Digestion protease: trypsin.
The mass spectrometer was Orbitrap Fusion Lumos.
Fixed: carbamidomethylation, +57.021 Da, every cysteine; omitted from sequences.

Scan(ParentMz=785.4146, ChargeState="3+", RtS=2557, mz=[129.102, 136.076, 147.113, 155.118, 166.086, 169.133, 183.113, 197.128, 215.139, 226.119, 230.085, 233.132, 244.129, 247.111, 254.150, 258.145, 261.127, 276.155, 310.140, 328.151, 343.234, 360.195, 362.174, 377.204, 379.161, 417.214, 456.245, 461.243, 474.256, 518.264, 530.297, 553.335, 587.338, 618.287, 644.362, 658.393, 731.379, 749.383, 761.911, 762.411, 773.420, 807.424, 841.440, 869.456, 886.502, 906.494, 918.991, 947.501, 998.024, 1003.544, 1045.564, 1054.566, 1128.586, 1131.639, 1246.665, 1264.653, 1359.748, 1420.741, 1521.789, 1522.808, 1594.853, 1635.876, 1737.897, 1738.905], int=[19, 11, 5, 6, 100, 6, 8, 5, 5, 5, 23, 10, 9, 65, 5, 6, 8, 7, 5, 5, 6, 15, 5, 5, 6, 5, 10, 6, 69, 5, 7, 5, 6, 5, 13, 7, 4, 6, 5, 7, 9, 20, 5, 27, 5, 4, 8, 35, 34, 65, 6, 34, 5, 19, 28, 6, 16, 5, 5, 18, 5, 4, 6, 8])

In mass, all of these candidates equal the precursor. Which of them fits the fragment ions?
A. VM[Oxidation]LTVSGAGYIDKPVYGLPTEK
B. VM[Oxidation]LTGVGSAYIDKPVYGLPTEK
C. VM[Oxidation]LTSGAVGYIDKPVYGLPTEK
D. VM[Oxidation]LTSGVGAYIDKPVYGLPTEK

VM[Oxidation]LTGVGSAYIDKPVYGLPTEK, choice B. Ion types: b and y; matched: 20 for A, 24 for B, 20 for C and 20 for D.

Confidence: 99%
Marked peaks:
129.102	y1-H2O
136.076	imm Y
147.113	y1
169.133	int(PV-CO)
183.113	b2-CH4SO
197.128	int(PV)
215.139	int(LT)
233.132	int(M[Oxidation]L-CO)
244.129	int(DK)
247.111	b2
258.145	y2-H2O
261.127	int(M[Oxidation]L)
276.155	y2
310.140	int(PTE-H2O)
328.151	int(PTE)
360.195	b3
362.174	int(M[Oxidation]LT)
377.204	y3
379.161	int(GSAY)
417.214	int(PVYG)
456.245	y4-H2O
461.243	b4
474.256	y4
518.264	b5
530.297	int(PVYGL)
553.335	b6-CH4SO
587.338	y5
644.362	y6
761.911	y13²⁺
762.411	y13²⁺ iso1
807.424	y7
869.456	y16²⁺
906.494	y8
918.991	y17²⁺
947.501	y18²⁺
998.024	y19²⁺
1003.544	y9
1045.564	y20-H2O²⁺
1054.566	y20²⁺
1131.639	y10
1246.665	y11
1359.748	y12
1522.808	y13
1737.897	y16
1738.905	y16 iso1